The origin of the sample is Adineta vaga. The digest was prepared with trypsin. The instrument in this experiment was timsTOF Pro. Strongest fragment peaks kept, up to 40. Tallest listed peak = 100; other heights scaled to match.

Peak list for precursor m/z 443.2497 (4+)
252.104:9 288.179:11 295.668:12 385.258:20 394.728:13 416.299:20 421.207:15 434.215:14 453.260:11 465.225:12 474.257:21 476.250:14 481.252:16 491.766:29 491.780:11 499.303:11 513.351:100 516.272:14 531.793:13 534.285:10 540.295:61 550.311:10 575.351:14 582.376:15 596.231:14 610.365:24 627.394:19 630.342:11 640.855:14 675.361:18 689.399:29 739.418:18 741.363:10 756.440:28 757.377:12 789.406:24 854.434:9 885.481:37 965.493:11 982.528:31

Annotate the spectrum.
416.299 is y3 +LRK; 513.351 is y4 +P; 627.394 is y5 +N; 756.440 is y6 +E; 982.528 is y8 +PE; 491.766 is y8++; 540.295 is y9++ +P; 394.728 is b7++; 885.481 is b8 +P; 610.365 is y5-NH3; 739.418 is y6-NH3; 965.493 is y8-NH3; 630.342 is y11-H2O++; 421.207 is PPPE internal; 481.252 is KHNT internal

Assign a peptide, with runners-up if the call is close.
IKHNTPPPEENPLRK (confidence 0.99)

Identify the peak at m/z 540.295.
m/z 540.295 corresponds to y9++, i.e. the last 9 residues (PPEENPLRK), charge 2+.

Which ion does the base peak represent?
At m/z 513.351 the ion is y4, which denotes the last 4 residues (PLRK), charge 1+.